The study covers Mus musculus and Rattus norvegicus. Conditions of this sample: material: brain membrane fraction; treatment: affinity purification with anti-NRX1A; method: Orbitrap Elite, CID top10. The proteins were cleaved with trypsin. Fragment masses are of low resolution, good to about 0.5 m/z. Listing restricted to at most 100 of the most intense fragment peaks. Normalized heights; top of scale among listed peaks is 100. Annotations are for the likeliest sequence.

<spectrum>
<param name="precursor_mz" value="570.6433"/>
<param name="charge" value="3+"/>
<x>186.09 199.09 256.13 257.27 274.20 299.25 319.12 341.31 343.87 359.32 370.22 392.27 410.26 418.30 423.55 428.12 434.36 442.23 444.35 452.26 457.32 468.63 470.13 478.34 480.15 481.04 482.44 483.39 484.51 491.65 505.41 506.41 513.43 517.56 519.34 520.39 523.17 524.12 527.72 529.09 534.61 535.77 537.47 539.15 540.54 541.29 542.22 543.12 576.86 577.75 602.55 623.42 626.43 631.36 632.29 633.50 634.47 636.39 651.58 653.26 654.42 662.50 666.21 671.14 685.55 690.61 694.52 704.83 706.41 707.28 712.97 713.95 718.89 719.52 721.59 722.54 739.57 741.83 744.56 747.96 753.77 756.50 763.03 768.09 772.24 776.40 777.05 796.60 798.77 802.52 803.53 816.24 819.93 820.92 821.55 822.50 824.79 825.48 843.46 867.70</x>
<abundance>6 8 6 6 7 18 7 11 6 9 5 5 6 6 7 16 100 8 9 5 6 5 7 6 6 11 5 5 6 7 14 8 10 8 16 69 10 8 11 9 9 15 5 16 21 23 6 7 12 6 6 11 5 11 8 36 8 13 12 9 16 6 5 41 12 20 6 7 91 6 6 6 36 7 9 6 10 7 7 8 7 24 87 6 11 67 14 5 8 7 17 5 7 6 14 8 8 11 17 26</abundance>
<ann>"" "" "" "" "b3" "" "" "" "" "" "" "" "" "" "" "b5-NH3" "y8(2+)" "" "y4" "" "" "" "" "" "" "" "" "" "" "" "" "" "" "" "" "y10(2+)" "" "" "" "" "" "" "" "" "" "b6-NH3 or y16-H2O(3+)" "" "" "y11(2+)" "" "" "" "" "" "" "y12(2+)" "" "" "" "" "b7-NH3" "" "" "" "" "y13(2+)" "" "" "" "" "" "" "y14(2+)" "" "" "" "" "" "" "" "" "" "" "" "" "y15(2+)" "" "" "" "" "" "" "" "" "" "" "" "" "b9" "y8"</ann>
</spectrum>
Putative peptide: ASDGNLLGDPGRIPLSK 0.99
Formula: C73H124N22O25
Monoisotopic mass: 1708.9108 Da
Explained intensity: 33%
Backbone bonds with an ion: 8 of 16
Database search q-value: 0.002
Source protein: Calsenilin (Kcnip3, Q9QXT8)
Location: 10-26
Taxon: Mus musculus
Residues whose order the peaks leave open: A1-S2, G8-D9, P10-I13, P14-K17